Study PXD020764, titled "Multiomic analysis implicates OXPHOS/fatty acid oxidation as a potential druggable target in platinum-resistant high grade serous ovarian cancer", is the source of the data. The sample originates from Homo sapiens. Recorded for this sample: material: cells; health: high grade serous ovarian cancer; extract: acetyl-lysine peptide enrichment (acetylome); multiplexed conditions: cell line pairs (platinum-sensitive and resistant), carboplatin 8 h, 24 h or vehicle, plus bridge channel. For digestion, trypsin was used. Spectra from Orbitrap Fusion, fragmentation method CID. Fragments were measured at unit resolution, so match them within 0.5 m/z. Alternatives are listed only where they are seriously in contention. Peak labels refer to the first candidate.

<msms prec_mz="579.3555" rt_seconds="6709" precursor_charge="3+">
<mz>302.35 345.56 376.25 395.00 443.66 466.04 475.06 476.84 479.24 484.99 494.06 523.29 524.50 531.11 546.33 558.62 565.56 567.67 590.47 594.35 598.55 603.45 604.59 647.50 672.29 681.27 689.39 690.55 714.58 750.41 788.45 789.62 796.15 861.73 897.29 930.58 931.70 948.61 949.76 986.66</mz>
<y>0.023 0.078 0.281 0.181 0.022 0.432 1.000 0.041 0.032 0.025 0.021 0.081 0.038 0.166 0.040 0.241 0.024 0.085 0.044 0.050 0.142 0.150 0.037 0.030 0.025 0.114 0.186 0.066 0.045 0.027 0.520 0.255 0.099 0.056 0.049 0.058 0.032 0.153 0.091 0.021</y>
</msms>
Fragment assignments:
- 376.25: y1+
- 546.33: y2+
- 603.45: y3+
- 302.35: y3++
- 750.41: y4+
- 948.61: y6+
- 475.06: y6++
- 590.47: b3+
- 689.39: b4+
- 788.45: b5+
- 395.00: b5++
- 986.66: b7+
- 567.67: b8++
- 681.27: b10++
- 930.58: y6-H2O+
- 466.04: y6-H2O++
- 484.99: b7-H2O++
- 558.62: b8-H2O++
- 604.59: y3+ iso1
- 690.55: b4+ iso1
- 789.62: b5+ iso1
- 931.70: y6-H2O+ iso1
- 949.76: y6+ iso1
Putative IDs:
1. [+229.1629]-FVNVVPTFGK[+42.0106]K[+229.1629] [confident]
PTMs: a TMT 6/10/11-plex tag on the N-terminus, acetylation on K10 and a TMT 6/10/11-plex tag on K11
Formula: C78[13C]8H136N16[15N]2O19
Calculated mass: 1735.0438 Da
Bonds covered: 7 of 10
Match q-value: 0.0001
Protein: Ubiquitin-like FUBI-ribosomal protein eS30 fusion protein (FAU, P62861)
Protein positions: 116-126
Species: Homo sapiens
Measured neutral mass: 1735.045 Da
Order not fixed by the main ion series: F1-N3, P6-T7